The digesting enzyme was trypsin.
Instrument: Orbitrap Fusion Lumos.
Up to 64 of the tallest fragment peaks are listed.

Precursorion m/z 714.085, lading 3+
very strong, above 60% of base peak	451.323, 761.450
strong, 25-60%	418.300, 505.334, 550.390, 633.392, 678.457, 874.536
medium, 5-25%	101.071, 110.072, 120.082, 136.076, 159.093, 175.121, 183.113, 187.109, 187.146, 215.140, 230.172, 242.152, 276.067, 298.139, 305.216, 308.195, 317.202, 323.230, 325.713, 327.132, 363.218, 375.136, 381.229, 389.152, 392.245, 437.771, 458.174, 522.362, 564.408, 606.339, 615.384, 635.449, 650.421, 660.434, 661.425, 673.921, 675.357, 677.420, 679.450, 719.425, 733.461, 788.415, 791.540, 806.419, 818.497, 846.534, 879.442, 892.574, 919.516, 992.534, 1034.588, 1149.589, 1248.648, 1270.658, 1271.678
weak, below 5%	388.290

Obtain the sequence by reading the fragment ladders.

Precursor: m/z 714.085; charge: 3+; neutral mass: 2139.233 Da.

From the C-terminus, the y series, with water plus one proton (19.018) as its origin:
y1 451.323: +432.305 = K(+304.21)
y2 550.390: +99.067 = V
y3 678.457: +128.067 = Q
y4 791.540: +113.083 = L/I
y5 892.574: +101.034 = T
Remaining mass between the last y ion and MH+: 1247.67 = an open gap

Reading the b ions from the N-terminus, with a proton (1.007) as the start:
b1 418.300: +417.293 = L/I with the terminal +304.21
b2 505.334: +87.034 = S
b3 633.392: +128.058 = Q
b4 761.450: +128.058 = Q
b5 874.536: +113.086 = L/I
b7 1149.589: +275.053 = a gap that may be C(+57.02) + D (this step gives no order)
b8 1248.648: +99.059 = V

Result: [+304.2071]-LSQQL[gap 275.053]VTLQVK[+304.2071], incomplete where a mass is shown. Each L may be isoleucine.

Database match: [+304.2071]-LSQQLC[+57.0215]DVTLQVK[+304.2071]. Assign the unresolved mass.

Gap 275.053 -> C[+57.0215]D (275.058)
Whole peptide: calculated 2139.222 Da, measured 2139.233.

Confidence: 0.99
Labelled peaks: 451.323 is y1; 761.450 is b4; 550.390 is y2; 874.536 is b5; 633.392 is b3; 418.300 is b1; 505.334 is b2; 678.457 is y3; 1149.589 is b7; 101.071 is immonium Q; 276.067 is internal C[+57.0215]D; 661.425 is y3-NH3; 305.216 is tag ion; 187.146 is internal TL-CO; 733.461 is a4; 791.540 is y4; 389.152 is internal LC[+57.0215]D; 242.152 is internal QL; 375.136 is internal C[+57.0215]DV; 1248.648 is b8; 215.140 is internal TL; 892.574 is y5; 615.384 is b3-H2O